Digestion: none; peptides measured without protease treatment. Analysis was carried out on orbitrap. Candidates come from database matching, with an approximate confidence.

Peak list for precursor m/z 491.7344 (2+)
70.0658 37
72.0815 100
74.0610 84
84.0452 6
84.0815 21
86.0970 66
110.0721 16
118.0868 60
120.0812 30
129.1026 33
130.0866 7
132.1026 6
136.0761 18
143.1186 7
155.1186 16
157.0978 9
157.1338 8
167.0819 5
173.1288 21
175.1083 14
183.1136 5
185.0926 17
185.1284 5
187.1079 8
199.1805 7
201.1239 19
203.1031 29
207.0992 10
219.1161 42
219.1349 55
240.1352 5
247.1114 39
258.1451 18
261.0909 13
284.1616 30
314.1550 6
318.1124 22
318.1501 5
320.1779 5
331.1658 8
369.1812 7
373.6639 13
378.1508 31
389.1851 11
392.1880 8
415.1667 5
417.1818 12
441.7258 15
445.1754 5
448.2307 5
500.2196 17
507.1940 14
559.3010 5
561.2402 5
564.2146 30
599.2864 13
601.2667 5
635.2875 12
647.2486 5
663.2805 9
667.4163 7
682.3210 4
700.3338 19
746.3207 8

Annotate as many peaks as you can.
72.08 immonium V, 74.06 immonium T, 84.05 immonium E-H2O, 118.09 y1, 183.11 b2-CH4SO, 201.12 y2-H2O, 219.12 a2, 219.13 y2, 240.14 internal GVT-H2O, 247.11 b2, 258.15 internal GVT, 314.16 b3-CH4SO, 318.11 internal MEG, 320.18 y3, 378.15 b3, 417.18 internal VMEG, 500.22 b5-CH4SO, 507.19 b4, 564.21 b5, 599.29 b6-CH4SO, 635.29 a6, 663.28 b6, 700.33 b7-CH4SO, 746.32 b7-H2O

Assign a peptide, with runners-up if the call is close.
M(+15.99)VMEGVTTV
Reliability: probable, 95%

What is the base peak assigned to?
The peak at m/z 72.0815 comes from immonium V, that is, the immonium ion of valine.

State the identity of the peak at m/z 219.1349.
m/z 219.1349 is assigned as y2, that is, the last 2 residues (TV), charge 1+.

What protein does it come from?
Intraflagellar transport protein 172 homolog (IFT172, Q9UG01), residues 580 to 588.